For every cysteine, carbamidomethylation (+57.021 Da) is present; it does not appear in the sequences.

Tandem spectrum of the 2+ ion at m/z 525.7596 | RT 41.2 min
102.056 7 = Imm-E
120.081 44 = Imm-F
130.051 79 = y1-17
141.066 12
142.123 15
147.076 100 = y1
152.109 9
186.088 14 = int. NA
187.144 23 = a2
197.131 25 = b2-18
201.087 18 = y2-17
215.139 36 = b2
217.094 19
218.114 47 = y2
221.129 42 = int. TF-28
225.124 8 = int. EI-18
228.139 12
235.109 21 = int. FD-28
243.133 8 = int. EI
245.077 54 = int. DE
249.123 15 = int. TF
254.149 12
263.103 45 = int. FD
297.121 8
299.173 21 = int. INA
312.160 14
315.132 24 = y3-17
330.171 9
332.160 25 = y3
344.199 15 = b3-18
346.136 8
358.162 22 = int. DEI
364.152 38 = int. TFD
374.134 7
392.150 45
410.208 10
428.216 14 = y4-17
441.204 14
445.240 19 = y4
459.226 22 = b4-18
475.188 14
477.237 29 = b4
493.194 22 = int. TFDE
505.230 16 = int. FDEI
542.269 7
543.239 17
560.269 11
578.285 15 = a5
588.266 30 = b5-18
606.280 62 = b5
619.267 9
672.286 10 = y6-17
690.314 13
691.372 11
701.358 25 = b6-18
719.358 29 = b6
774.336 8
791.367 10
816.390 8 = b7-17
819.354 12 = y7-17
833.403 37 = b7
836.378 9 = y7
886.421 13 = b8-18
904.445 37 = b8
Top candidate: LTFDEINAQ 0.99
PTMs: none | Monoisotopic mass: 1049.5029 Da | Precursor mass error: +1.6 ppm | Intensity explained: 79% | Backbone bonds with an ion: 6 of 8 | Peptide ends: one end was not made by the enzyme | Residues the ladder does not order: L1-T2, F3-D4

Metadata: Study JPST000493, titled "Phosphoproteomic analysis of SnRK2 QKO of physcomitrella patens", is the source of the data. Sample details: organism: Physcomitrella patens. The protease here was trypsin. The spectra were recorded on TripleTOF 5600.